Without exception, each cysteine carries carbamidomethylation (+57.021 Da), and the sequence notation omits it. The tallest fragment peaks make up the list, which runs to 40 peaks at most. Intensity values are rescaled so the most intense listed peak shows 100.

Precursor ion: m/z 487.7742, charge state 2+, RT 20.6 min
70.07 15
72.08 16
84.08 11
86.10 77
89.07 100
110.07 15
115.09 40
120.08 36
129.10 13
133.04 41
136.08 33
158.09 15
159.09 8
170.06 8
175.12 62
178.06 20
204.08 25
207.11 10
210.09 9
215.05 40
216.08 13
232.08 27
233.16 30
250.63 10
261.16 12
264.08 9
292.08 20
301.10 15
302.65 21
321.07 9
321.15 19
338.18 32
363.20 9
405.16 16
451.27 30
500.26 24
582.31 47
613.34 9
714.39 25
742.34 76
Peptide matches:
1) IFTIHTSR (very high, 99%)
Calculated monoisotopic mass: 973.5345 Da; Cleavages seen: 5 of 7; From protein: Proteasome 26s subunit subunit 4 atpase (EmuJ_001101900, A0A068YFB3); Position in protein: 360-367; Neutral mass: 973.534 Da
Peak assignments:
86.10 immonium L/I
110.07 immonium H
120.08 immonium F
158.09 y1-NH3
175.12 y1
233.16 a2
250.63 y4²⁺
261.16 b2
363.20 y3
500.26 y4
613.34 y5
714.39 y6

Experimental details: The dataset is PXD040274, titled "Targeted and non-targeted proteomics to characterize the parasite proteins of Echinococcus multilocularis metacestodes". The sample comes from Echinococcus multilocularis. Experimental condition: material: metacestode vesicle tissue; method: nanoLC C18, Q Exactive, data-dependent label-free. Enzyme used for proteolysis: trypsin. Fragmentation | HCD.